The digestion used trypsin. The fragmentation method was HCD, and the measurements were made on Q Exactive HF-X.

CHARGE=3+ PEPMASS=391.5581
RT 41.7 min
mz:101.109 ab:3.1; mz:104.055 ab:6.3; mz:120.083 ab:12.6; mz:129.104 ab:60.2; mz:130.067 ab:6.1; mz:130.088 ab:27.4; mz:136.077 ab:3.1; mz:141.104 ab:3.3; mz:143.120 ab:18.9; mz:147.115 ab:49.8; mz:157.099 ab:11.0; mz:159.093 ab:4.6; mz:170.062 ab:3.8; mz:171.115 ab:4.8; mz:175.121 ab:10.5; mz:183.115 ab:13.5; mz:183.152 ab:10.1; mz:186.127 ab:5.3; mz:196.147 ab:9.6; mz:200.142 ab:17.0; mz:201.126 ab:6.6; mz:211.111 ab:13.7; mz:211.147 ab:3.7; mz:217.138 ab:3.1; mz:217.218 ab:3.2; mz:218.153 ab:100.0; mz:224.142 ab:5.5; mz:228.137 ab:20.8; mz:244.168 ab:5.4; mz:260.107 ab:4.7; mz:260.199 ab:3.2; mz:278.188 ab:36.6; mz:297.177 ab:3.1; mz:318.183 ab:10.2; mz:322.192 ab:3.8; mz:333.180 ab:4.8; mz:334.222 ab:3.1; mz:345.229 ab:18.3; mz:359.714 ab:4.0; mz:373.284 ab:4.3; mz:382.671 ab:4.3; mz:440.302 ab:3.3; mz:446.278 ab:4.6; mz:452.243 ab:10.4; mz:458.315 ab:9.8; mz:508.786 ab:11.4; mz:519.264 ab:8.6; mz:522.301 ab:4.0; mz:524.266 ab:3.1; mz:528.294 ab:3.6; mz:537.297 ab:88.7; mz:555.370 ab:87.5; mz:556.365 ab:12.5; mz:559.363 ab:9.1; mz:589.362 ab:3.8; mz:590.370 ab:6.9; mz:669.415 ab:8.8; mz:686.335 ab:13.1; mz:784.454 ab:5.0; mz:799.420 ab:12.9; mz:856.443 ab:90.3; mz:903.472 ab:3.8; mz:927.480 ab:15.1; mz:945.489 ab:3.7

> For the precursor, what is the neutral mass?
It is 1171.652 Da, since (m/z − 1.00728) × 3 gives that value.

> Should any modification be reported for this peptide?
No modification to report.

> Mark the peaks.
147.115 -> y1; 218.153 -> y2; 333.180 -> y3; 519.264 -> y4; 903.472 -> y7; 452.243 -> y7++; 508.786 -> y8++; 537.297 -> y9++; 157.099 -> b2; 130.088 -> y1-NH3; 200.142 -> y2-H2O; 201.126 -> y2-NH3; 528.294 -> y9-H2O++; 129.104 -> a2; 143.120 -> internal GI-CO; 171.115 -> internal GI; 440.302 -> internal GIIR; 101.109 -> imm(K); 159.093 -> imm(W)

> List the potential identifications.
  VGIIRDWDAK (prob. 0.99)
Likely interfering peptide: INPIGLR, 2+, precursor 391.75. Ions: 175.121 -> y1; 228.137 -> b2; 345.229 -> y3; 458.315 -> y4; 555.370 -> y5; 669.415 -> y6